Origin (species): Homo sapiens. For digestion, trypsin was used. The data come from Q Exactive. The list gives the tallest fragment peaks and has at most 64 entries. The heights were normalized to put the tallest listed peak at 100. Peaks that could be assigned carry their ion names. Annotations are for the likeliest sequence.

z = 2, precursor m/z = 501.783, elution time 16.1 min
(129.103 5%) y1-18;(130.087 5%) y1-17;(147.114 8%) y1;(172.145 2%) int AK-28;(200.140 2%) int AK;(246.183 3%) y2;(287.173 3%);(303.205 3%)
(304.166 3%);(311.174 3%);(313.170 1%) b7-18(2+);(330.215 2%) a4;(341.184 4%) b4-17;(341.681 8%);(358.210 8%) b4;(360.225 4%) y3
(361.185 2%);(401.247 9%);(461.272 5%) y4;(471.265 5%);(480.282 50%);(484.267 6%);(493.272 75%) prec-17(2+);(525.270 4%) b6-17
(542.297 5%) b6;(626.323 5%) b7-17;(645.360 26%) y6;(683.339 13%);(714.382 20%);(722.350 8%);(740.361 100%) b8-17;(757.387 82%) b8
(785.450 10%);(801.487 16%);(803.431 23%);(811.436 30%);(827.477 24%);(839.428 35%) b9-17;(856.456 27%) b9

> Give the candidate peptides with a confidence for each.
GAKTPSTNVK
Confidence in the match: high, 98%
Runners-up: none close

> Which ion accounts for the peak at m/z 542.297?
m/z 542.297 is identified as b6, representing the first 6 residues (GAKTPS), charge 1+.